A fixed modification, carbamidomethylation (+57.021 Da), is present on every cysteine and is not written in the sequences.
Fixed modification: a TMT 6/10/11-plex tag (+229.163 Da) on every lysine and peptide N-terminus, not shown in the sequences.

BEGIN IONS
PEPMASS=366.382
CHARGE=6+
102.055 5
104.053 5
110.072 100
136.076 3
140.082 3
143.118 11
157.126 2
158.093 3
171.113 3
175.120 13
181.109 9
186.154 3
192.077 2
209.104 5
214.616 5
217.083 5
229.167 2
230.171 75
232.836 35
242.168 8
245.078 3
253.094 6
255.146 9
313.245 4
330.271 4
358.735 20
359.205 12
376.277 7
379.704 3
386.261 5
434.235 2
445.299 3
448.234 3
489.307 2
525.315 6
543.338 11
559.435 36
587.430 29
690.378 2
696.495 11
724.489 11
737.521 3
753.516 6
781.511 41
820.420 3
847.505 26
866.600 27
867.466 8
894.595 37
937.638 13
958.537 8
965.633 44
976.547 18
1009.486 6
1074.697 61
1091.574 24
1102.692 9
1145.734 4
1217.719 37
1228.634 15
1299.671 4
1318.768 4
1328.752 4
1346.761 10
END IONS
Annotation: 102.055 [immonium E] | 104.053 [immonium M] | 110.072 [immonium H] | 143.118 [int. GL-CO] | 158.093 [y1-NH3] | 171.113 [int. GL] | 175.120 [y1] | 181.109 [int. AH-CO] | 209.104 [int. AH] | 217.083 [int. DE-CO] | 230.171 [whole tag] | 242.168 [b2^3] | 245.078 [int. DE] | 253.094 [int. HD] | 255.146 [y2-NH3] | 358.735 [y4^2] | 359.205 [y3] | 445.299 [int. KS] | 489.307 [int. MK] | 543.338 [b6-NH3^2] | 559.435 [a1] | 587.430 [b1] | 696.495 [a2] | 724.489 [b2] | 753.516 [a3] | 781.511 [b3] | 847.505 [y5] | 866.600 [a4] | 894.595 [b4] | 937.638 [a5] | 958.537 [y6-H2O] | 965.633 [b5] | 976.547 [y6] | 1074.697 [a6] | 1091.574 [y7] | 1102.692 [b6] | 1217.719 [b7] | 1228.634 [y8] | 1299.671 [y9] | 1318.768 [a8] | 1328.752 [b8-H2O] | 1346.761 [b8]
Top hit: KHGLAHDEMKSPR
Estimated confidence: 99%
Modifications: only the fixed ones | Explained intensity: 87% | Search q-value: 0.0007 | Protein match: Thyroid hormone receptor-associated protein 3 (THRAP3, Q9Y2W1) | Species: Homo sapiens | Observed mass: 2192.248 Da

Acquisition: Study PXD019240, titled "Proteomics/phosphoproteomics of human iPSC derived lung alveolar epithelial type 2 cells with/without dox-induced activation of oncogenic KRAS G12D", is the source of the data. Sample organism: Homo sapiens. Sample details: strain: iPSC line with NKX2-1 GFP and SFTPC tdTomato reporters; material: iPSC-derived alveolar epithelial type 2 cells; genotype: doxycycline-inducible KRAS G12D in AAVS1; extract: whole proteome; tmt mix: doxycycline vs vehicle. Digestion: trypsin. Instrument of acquisition: Q Exactive HF-X. Charge deconvolution was applied to those fragments whose charge was readable.